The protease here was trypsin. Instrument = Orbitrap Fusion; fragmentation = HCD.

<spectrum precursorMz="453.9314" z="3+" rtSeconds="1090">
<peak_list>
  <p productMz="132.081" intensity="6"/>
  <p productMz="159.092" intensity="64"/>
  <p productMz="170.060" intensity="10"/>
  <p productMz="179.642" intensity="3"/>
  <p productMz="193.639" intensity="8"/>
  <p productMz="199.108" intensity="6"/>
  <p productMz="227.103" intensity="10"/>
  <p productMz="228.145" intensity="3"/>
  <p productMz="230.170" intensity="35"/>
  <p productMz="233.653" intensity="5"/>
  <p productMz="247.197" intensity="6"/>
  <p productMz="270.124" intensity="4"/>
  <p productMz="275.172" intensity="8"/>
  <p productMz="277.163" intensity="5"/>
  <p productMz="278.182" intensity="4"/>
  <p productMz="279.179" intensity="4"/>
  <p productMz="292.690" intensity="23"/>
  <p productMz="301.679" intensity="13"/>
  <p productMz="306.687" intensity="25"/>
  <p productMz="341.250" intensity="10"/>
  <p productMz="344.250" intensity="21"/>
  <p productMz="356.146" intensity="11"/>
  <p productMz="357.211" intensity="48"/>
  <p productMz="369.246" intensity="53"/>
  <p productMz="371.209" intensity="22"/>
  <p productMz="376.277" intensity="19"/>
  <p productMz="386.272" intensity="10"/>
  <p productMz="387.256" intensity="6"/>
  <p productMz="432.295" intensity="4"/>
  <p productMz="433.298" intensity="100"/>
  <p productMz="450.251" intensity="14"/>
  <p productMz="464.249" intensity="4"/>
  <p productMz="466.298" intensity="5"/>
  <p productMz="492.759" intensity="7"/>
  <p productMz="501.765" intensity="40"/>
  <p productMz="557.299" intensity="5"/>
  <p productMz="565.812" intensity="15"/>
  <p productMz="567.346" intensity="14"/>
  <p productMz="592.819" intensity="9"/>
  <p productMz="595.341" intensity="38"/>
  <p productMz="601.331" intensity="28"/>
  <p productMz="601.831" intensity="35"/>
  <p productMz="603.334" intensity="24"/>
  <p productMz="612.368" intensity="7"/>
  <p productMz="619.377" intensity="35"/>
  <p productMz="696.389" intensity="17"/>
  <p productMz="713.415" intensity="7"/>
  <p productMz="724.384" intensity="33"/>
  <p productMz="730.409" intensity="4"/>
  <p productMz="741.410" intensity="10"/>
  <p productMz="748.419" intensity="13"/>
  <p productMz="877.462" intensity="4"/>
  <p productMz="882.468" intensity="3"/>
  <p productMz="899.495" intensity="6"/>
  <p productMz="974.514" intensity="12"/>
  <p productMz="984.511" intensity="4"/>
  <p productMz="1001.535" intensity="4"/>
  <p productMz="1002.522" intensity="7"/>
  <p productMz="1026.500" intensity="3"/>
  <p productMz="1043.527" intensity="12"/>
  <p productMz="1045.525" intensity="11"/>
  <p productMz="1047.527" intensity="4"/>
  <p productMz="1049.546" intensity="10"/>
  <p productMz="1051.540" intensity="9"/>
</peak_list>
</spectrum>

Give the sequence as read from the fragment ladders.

Precursor (3+) at m/z 453.9314: neutral mass 1358.772 Da.

Series: y; read from: C-terminus; start: water plus a proton (19.018):
y1 376.277: +357.259 = K(+229.16)
y2 433.298: +57.021 = G
y3 619.377: +186.079 = W
y4 748.419: +129.042 = E
y5 877.462: +129.043 = E
y6 974.514: +97.052 = P
Remainder from the last y ion to MH+: 385.27 = R with the terminal +229.16

The b series goes from the N-terminus, and its starting value is a proton (1.007):
b1 386.272: +385.265 = R with the terminal +229.16
b3 612.368: +226.096 = a gap (could be E + P, in either order)
b4 741.410: +129.042 = E
b6 984.511: +243.101 = a gap (could be D + Q, or E + N, or G + W, in either order)
From: last b ion; to: whole peptide (MH+ - H2O); difference: 357.26 = K(+229.16)

Peptide match [TMT6plex]-RPEEWGK[TMT6plex]; calc. mass 1358.771 Da.

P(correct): 0.99
Ion assignments:
| m/z | ion |
|---|---|
| 433.298 | y(2)+ |
| 159.092 | immonium W |
| 595.341 | b(3)-NH3+ |
| 230.170 | whole tag |
| 619.377 | y(3)+ |
| 724.384 | b(4)-NH3+ |
| 306.687 | b(3)++ |
| 371.209 | b(4)++ |
| 376.277 | y(1)+ |
| 301.679 | y(3)-NH3++ |
| 748.419 | y(4)+ |
| 974.514 | y(6)+ |
| 356.146 | int(PEE) |
| 227.103 | int(PE) |
| 741.410 | b(4)+ |
| 386.272 | b(1)+ |
| 193.639 | b(1)++ |
| 713.415 | a(4)+ |
| 492.759 | b(6)++ |
| 612.368 | b(3)+ |
| 199.108 | int(PE-CO) |
| 466.298 | b(2)-NH3+ |
| 233.653 | b(2)-NH3++ |
| 984.511 | b(6)+ |
| 730.409 | y(4)-H2O+ |
| 464.249 | b(5)++ |
| 877.462 | y(5)+ |